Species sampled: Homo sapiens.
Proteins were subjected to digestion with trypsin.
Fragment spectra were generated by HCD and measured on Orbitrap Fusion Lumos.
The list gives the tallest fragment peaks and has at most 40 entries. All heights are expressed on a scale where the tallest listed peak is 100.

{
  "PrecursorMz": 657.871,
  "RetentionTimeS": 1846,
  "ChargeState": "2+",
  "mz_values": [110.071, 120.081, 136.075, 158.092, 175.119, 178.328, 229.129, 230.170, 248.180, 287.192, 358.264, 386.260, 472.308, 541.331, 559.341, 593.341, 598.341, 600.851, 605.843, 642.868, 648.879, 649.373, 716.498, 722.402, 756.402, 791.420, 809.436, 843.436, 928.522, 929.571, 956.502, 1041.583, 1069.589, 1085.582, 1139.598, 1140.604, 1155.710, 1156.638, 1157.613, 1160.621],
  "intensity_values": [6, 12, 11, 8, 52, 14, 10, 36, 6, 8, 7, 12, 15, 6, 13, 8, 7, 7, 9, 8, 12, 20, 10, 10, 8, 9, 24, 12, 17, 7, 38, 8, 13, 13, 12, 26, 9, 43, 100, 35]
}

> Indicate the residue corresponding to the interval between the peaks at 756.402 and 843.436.
Difference 87.034, in line with serine (S) (residue mass 87.032).

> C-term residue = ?
Arginine, i.e. R.

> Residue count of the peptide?
Peptide length = 9 residues.

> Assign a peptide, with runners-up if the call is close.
{"NK(+229.16)SYSFIAR": "99%"}

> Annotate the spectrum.
120.081 = Imm-F, 136.075 = Imm-Y, 158.092 = y1-NH3, 175.119 = y1, 229.129 = y2-NH3, 230.170 = intact tag, 472.308 = b2, 541.331 = b3-H2O, 559.341 = b3, 593.341 = y5, 600.851 = y8++, 722.402 = b4, 756.402 = y6, 791.420 = b5-H2O, 809.436 = b5, 843.436 = y7, 956.502 = b6, 1069.589 = b7

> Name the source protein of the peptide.
Calcium homeostasis endoplasmic reticulum protein (CHERP, Q8IWX8), residues 900 to 908.

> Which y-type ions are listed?
y1, y5, y6, y7 and y8.

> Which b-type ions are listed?
b2, b3, b4, b5, b6 and b7.